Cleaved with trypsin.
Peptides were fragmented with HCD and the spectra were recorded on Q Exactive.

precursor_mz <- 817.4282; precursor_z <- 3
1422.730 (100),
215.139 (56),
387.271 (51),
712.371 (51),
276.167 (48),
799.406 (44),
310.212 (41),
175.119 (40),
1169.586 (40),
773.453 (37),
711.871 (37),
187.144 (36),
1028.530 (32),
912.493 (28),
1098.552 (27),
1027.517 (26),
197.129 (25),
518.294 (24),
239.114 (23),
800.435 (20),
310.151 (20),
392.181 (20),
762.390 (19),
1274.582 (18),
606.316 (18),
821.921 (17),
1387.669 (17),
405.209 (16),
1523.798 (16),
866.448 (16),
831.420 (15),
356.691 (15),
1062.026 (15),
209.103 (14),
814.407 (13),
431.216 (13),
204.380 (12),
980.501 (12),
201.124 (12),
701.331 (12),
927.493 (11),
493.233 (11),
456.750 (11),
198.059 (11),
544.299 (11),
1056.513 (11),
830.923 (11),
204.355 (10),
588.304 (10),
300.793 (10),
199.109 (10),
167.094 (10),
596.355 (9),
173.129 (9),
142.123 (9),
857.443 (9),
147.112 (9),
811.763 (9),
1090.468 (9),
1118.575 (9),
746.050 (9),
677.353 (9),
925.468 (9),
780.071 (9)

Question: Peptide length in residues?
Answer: 22 residues.

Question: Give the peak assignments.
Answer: 175.119: y1 +R; 276.167: y2 +T; 405.209: y3 +E; 518.294: y4 +I; 712.371: y5 +H(cam); 356.691: y5++; 799.406: y6 +S; 912.493: y7 +L; 456.750: y7++; 1027.517: y8 +D; 1098.552: y9 +A; 1169.586: y10 +A; 1422.730: y13 +PGV; 711.871: y13++; 1523.798: y14 +T; 762.390: y14++; 830.923: y15++ +H; 866.448: y16++ +A; 980.501: y18++ +DI; 1062.026: y19++ +Y; 1118.575: y20++ +L; 746.050: y20+++; 215.139: b2 +LT; 606.316: b5 +LYD; 927.493: b8 +IAH; 1028.530: b9 +T; 821.921: y15-H2O++; 857.443: y16-H2O++; 197.129: b2-H2O; 310.212: b3-H2O; 588.304: b5-H2O; 187.144: a2; 811.763: p-NH3+++; 173.129: int(LS-CO); 199.109: int(TP); 201.124: int(LS); 209.103: int(AH); 239.114: int(HT); 310.151: int(AHT); 392.181: int(LYD); 493.233: int(TLYD); 831.420: y15++ isotope

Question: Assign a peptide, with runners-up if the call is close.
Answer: LTLYDIAHTPGVAADLSH(cam)IETR
Confidence in the match: fairly confident